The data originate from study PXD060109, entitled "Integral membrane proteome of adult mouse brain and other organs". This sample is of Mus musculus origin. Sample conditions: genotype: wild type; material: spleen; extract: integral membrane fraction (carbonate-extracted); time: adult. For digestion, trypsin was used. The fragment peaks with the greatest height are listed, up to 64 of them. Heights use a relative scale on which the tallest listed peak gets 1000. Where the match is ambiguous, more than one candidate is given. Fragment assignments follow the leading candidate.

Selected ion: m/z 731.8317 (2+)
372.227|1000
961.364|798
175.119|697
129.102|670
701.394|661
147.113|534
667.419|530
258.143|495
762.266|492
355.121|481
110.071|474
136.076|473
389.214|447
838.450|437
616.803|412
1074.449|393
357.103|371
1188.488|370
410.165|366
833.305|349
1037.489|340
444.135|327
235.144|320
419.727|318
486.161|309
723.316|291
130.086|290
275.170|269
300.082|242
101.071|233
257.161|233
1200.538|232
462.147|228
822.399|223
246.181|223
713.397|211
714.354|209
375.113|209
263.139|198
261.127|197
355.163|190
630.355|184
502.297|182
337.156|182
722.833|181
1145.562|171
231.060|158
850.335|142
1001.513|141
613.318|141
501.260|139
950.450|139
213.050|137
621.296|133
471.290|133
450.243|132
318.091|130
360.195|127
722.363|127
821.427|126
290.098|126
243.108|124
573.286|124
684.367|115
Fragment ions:
101.071,imm Q
110.071,imm H
129.102,y1-H2O+
130.086,y1-NH3+
136.076,imm Y
147.113,y1+
213.050,b2-H2O+
231.060,b2+
243.108,internal NQ
257.161,y2-H2O+
258.143,y2-NH3+
275.170,y2+
290.098,a3+
300.082,b3-H2O+
318.091,b3+
357.103,b4-H2O+
375.113,b4+
389.214,y3+
419.727,y7++
444.135,b5-H2O+
450.243,internal HAQI
462.147,b5+
501.260,y8++
502.297,y4+
573.286,y10++
616.803,y11++
630.355,y5+
684.367,y6-NH3+
701.394,y6+
723.316,precursor-NH3++
762.266,b7+
821.427,y7-NH3+
833.305,b8+
838.450,y7+
961.364,b9+
1001.513,y8+
1074.449,b10+
1145.562,y10+
1188.488,b11+
Ranked matches:
1. [Formyl]-SDSGSYHAQINQK	high, 85%
2. other	very low, 15%
PTMs: formylation on the N-terminus; Elemental formula: C60H91N19O24; Explained intensity: 63%; Bond coverage: 11 of 12; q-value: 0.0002; Protein: T-lymphocyte surface antigen Ly-9 (Ly9, Q01965); Position in protein: 124-136; Order not fixed by the main ion series: S1-D2